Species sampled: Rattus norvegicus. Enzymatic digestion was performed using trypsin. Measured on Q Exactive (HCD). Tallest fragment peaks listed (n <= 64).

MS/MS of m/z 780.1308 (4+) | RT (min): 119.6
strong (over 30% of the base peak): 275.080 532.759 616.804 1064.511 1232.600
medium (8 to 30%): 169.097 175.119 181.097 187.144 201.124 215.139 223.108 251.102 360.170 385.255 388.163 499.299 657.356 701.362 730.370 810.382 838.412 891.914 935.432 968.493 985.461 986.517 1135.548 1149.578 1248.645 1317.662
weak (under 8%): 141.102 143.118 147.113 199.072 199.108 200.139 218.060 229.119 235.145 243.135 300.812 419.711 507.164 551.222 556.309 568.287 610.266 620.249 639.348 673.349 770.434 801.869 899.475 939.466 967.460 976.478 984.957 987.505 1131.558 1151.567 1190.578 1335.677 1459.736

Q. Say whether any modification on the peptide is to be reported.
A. Yes, list carbamidomethylation on C15.

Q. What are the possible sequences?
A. AKDLGATIESYVSYC(cam)GGLPAPEHSDNPLR, high, 99%

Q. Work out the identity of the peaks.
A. 175.119 -> y1; 385.255 -> y3; 499.299 -> y4; 701.362 -> y6; 838.412 -> y7; 419.711 -> y7^2; 967.460 -> y8; 1064.511 -> y9; 532.759 -> y9^2; 1135.548 -> y10; 1232.600 -> y11; 616.804 -> y11^2; 673.349 -> y12^2; 1459.736 -> y14; 730.370 -> y14^2; 810.382 -> y15^2; 891.914 -> y16^2; 935.432 -> y17^2; 984.957 -> y18^2; 200.139 -> b2; 556.309 -> b6; 657.356 -> b7; 770.434 -> b8; 899.475 -> b9; 986.517 -> b10; 1149.578 -> b11; 1248.645 -> b12; 1335.677 -> b13; 801.869 -> y15-17^2; 639.348 -> b7-18; 968.493 -> b10-18; 1131.558 -> b11-18; 1317.662 -> b13-18; 141.102 -> internal PA-28; 169.097 -> internal PA; 187.144 -> internal TI-28; 201.124 -> internal DL-28; 215.139 -> internal TI; 218.060 -> internal C(cam)G; 223.108 -> internal SY-28; 229.119 -> internal DL; 243.135 -> internal IE; 251.102 -> internal SY; 275.080 -> internal C(cam)GG; 388.163 -> internal C(cam)GGL; 985.461 -> y18^2+i

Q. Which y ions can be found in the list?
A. y1, y3, y4, y6, y7, y8, y9, y10, y11, y12, y14, y15, y16, y17 and y18.

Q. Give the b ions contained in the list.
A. b2, b6, b7, b8, b9, b10, b11, b12 and b13.